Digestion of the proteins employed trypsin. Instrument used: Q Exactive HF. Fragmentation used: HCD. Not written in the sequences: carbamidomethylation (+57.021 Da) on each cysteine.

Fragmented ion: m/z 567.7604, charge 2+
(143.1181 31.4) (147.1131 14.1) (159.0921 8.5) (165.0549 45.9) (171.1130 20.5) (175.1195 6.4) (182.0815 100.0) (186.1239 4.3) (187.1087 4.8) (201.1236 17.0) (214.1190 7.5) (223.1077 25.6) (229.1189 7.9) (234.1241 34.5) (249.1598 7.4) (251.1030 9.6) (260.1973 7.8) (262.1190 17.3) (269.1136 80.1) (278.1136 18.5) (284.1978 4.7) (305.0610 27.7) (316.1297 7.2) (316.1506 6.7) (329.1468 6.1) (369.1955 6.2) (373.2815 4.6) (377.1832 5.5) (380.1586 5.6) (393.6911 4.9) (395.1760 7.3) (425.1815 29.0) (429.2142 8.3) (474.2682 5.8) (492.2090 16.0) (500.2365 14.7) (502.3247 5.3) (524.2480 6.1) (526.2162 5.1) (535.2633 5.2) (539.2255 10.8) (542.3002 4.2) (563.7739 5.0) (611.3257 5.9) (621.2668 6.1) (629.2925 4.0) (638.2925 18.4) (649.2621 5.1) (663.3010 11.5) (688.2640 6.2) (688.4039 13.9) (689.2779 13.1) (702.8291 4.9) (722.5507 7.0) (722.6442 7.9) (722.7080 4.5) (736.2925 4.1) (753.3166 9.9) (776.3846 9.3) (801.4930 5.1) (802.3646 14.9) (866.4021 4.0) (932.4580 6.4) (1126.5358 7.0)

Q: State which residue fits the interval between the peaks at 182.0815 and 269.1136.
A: A difference of 87.0321 is observed; it matches serine (S), residue mass 87.0320.

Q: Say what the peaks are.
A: y1 at 182.0815; a2 at 234.1241; y2-H2O at 251.1030; b2 at 262.1190; y2 at 269.1136; int DIS at 316.1506; int NVD at 329.1468; int YNV at 377.1832; b3 at 425.1815; int YNVD at 492.2090; int FYNV at 524.2480; b4 at 539.2255; b5-NH3 at 621.2668; b5 at 638.2925; b6-NH3 at 736.2925; b6 at 753.3166; b7 at 866.4021

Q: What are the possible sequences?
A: NFYNVDISY (99%)

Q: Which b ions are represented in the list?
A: b2, b3, b4, b5, b6 and b7.